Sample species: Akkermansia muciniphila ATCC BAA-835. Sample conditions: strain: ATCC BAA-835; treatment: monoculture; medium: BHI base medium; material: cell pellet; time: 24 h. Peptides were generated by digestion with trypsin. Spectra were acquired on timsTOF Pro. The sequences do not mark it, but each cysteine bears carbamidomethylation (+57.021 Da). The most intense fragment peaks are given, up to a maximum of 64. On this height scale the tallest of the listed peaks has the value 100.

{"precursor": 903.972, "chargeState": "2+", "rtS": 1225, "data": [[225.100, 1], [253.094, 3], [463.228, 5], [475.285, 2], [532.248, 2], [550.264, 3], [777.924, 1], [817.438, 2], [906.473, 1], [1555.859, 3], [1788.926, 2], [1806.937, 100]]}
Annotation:
ion	m/z
a2	225.100
b2	253.094
b4	463.228
y4	475.285
b5-H2O	532.248
b5	550.264
y15 2+	777.924
y8	817.438
precursor	1806.937
Matches:
#1 DHPISPVMLGDAVLSQK (90%)
Matched intensity: 95% | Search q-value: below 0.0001 | Neutral mass: 1805.929 Da | Order not shown by the fragments: D1-H2, P3-I4, P6-L9, G10-V13, L14-K17